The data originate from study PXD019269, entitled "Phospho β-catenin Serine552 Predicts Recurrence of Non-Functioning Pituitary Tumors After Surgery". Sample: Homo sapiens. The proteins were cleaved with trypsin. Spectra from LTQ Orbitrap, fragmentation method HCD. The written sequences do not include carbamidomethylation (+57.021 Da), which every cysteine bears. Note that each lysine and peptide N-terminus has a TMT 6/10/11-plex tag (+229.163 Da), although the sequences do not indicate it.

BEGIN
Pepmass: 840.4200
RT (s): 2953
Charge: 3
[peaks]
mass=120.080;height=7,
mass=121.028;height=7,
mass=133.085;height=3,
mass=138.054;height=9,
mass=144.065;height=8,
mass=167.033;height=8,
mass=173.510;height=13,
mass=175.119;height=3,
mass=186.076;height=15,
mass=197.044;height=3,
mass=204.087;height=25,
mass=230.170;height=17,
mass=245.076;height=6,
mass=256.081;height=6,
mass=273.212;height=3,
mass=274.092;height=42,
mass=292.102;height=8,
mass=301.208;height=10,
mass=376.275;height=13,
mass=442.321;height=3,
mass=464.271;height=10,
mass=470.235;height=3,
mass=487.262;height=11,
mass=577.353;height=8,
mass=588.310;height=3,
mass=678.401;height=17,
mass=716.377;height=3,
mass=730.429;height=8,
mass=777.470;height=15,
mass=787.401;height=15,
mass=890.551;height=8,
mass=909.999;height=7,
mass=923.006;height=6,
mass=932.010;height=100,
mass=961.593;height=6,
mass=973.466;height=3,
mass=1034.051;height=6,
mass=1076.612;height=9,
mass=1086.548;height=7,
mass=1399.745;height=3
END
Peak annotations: 175.119 [y1], 487.262 [y4], 588.310 [y5], 787.401 [y7], 973.466 [y9], 1086.548 [y10], 1399.745 [y13], 301.208 [b1], 464.271 [b2], 577.353 [b3], 678.401 [b4], 777.470 [b5], 890.551 [b6], 961.593 [b7], 1076.612 [b8], 470.235 [y4-NH3], 273.212 [a1], 138.054 [HexNAc fragment], 144.065 [HexNAc fragment], 186.076 [HexNAc-H2O], 204.087 [HexNAc], 274.092 [NeuAc-H2O], 292.102 [NeuAc], 932.010 [Y0^2], 230.170 [whole tag]
Possible sequences:
- AYLTVLADQATPTNR and O-linked sugar of composition HexNAc1Hex1NeuAc1 (+656.228 Da), position not fixed by the fragments: highly likely, 90%